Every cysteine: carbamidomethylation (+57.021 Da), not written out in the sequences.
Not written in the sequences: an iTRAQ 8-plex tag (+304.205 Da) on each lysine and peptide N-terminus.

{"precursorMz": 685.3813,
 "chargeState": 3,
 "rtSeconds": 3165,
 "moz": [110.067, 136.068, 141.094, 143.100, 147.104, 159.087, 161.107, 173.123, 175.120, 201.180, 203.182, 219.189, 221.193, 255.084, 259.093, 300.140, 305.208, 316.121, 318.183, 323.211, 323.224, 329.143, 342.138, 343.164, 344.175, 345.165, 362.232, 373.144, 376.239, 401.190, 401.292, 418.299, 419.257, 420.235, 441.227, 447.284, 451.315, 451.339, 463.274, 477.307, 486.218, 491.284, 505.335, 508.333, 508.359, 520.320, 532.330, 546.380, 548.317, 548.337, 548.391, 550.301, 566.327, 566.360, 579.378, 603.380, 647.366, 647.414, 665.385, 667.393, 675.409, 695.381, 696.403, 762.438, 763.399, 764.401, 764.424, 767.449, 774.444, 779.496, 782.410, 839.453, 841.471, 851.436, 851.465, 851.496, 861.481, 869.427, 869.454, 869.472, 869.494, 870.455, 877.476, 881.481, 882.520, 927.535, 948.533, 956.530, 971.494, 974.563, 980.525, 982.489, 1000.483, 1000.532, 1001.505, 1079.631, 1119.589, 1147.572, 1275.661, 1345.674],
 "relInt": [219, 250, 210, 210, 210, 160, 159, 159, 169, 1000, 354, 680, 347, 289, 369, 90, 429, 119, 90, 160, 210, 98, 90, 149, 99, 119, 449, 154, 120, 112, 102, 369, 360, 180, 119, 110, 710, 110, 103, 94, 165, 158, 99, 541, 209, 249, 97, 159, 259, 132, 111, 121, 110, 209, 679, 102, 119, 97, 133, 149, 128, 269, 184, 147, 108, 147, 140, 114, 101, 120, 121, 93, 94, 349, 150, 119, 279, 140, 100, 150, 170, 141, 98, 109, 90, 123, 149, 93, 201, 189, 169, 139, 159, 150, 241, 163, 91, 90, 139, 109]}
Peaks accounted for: 451.315 [y1 +K]; 508.333 [y2 +G]; 579.378 [y3 +A]; 779.496 [y5 +SI]; 362.232 [b1 +G]; 548.317 [b2 +W]; 695.381 [b3 +F]; 782.410 [b4 +S]; 869.454 [b5 +S]; 1000.483 [b6 +M]; 1147.572 [b7 +F]; 764.401 [b4-H2O]; 851.436 [b5-H2O]; 982.489 [b6-H2O]; 520.320 [a2]; 667.393 [a3]
Peptide: GWFSSMFQSIAGK (prob. 0.99)
Mods: only the fixed ones
Theoretical neutral mass: 2053.0916 Da
Mass error: +14.8 ppm
Share of listed intensity explained: 23%
Bonds covered: 11 of 12
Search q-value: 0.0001
Precursor neutral mass: 2053.122 Da

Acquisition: The sample was taken from Arachis hypogaea. Recorded for this sample: run type: fraction series; material: shell; extract: high-pH reversed-phase peptide fraction; itraq channels: mixed treatment conditions. enzyme=trypsin. MS instrument: TripleTOF 5600.